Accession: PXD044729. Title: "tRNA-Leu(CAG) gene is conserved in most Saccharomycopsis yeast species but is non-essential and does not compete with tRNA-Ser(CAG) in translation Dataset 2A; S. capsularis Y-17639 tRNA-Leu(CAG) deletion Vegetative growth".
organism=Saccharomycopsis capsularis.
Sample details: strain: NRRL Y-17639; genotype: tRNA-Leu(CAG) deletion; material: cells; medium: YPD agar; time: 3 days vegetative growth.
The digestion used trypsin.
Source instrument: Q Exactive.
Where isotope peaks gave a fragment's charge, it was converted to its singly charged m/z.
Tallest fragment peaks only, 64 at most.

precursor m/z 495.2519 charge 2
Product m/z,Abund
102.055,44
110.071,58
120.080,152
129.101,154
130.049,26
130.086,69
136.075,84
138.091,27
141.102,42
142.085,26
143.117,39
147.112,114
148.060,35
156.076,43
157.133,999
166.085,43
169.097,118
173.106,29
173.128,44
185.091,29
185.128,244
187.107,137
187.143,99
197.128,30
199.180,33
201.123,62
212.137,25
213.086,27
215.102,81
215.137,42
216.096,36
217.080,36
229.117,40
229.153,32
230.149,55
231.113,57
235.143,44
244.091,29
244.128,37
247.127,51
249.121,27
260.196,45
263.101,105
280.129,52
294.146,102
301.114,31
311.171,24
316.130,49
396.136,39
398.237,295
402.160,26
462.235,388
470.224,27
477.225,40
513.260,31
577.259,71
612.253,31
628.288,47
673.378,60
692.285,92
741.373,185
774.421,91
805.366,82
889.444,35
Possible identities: {"AILDDPAM(ox)K": 0.99}
PTMs: oxidation on M8 | Elemental formula: C42H72N10O15S | Calculated mass: 988.4899 Da | Share of listed intensity explained: 63% | Bonds covered: 6 of 8 | Residues whose order the peaks leave open: A1-I2, P6-A7
Peaks accounted for:
129.101 y_1-H2O
130.086 y_1-NH3
141.102 internal-PA-CO
147.112 y_1
157.133 a_2
169.097 internal-PA
185.091 internal-DP-CO
185.128 b_2
201.123 internal-LD-CO
213.086 internal-DP
229.117 internal-LD
230.149 y_2-CH4SO
280.129 y_5-H2O++
294.146 y_2
316.130 internal-PAM(ox)
398.237 y_4-CH4SO
462.235 y_4
513.260 y_5-CH4SO
577.259 y_5
628.288 y_6-CH4SO
692.285 y_6
741.373 y_7-CH4SO
805.366 y_7